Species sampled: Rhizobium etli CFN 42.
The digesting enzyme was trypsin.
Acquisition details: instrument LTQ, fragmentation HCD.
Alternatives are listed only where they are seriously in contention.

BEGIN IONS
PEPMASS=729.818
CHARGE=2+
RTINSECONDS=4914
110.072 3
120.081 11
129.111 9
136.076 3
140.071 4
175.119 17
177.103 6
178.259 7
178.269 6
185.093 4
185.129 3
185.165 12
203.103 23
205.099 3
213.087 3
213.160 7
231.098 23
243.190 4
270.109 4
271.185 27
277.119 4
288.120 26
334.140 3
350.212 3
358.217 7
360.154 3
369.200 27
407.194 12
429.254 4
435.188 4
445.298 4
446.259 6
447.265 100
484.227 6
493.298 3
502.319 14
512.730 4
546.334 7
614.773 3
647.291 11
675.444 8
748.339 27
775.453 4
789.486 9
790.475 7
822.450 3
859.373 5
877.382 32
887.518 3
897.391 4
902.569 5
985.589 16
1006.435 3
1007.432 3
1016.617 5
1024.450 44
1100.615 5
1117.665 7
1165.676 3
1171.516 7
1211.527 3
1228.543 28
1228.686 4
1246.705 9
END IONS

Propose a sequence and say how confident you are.
* TEGFFETYDGHR (prob. 0.99)

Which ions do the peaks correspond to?
imm. H 110.072, imm. F 120.081, imm. Y 136.076, y1 175.119, int. GF-CO 177.103, a2 203.103, int. GF 205.099, b2-H2O 213.087, b2 231.098, b3-H2O 270.109, int. FE 277.119, b3 288.120, int. EGF 334.140, y3 369.200, a4 407.194, b4 435.188, y4 484.227, y8++ 512.730, y10++ 614.773, y5 647.291, y6 748.339, y7-H2O 859.373, y7 877.382, y8-H2O 1006.435, y8-NH3 1007.432, y8 1024.450, y9 1171.516, y10 1228.543

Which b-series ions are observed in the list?
b2, b3 and b4.

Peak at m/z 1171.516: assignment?
Peak m/z 1171.516 -> y9: the last 9 residues (FFETYDGHR), charge 1+.

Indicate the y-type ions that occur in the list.
y1, y3, y4, y5, y6, y7, y8, y9 and y10.